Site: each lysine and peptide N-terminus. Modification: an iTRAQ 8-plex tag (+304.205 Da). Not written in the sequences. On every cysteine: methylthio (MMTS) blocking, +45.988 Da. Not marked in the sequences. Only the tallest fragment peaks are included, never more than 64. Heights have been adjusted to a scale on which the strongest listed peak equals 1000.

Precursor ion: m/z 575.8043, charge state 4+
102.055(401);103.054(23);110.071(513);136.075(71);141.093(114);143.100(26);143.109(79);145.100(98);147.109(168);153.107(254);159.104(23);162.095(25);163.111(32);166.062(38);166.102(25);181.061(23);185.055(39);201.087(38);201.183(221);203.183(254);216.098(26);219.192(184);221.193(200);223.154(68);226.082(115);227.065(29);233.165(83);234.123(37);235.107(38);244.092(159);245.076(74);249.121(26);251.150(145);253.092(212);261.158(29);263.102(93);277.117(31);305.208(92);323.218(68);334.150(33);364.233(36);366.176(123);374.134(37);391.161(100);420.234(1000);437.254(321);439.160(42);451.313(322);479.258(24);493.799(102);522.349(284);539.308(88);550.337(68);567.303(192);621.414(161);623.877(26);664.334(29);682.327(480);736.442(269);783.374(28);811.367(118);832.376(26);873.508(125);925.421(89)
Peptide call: DFDENEFILHDVAK
Confidence in the match: firm
Molecular formula: C90[13C]14H158N24[15N]2O32 | Calculated monoisotopic mass: 2299.1946 Da | Mass error: -2.8 ppm | Intensity explained: 71% | Neutral mass: 2299.188 Da | Order not fixed by the main ion series: none
Peak labels: y1 = 451.31 | y2 = 522.35 | y3 = 621.41 | y4 = 736.44 | y5 = 873.51 | y5²⁺ = 437.25 | y6²⁺ = 493.80 | y7²⁺ = 550.34 | y8²⁺ = 623.88 | b1 = 420.23 | b2 = 567.30 | b3 = 682.33 | b4 = 811.37 | b5 = 925.42 | a2 = 539.31 | a4 = 783.37 | int(EN-CO) = 216.10 | int(LH-CO) = 223.15 | int(EN-H2O) = 226.08 | int(DE-H2O) = 227.07 | int(FD-CO) = 235.11 | int(EN) = 244.09 | int(DE) = 245.08 | int(EF-CO) = 249.12 | int(LH) = 251.15 | int(HD) = 253.09 | int(FI) = 261.16 | int(FD) = 263.10 | int(EF) = 277.12 | int(ILH) = 364.23 | int(LHD) = 366.18 | int(ILHD) = 479.26 | E immonium = 102.06 | H immonium = 110.07 | whole tag = 305.21

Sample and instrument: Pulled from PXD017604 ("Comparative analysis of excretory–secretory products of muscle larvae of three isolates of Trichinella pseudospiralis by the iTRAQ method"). Derived from Trichinella pseudospiralis. Experimental condition: material: excretory-secretory products of muscle larvae; time: muscle larva stage; isolates mixed: USA, Australia, Russia (2 channels each). Enzyme: trypsin. Run on Q Exactive.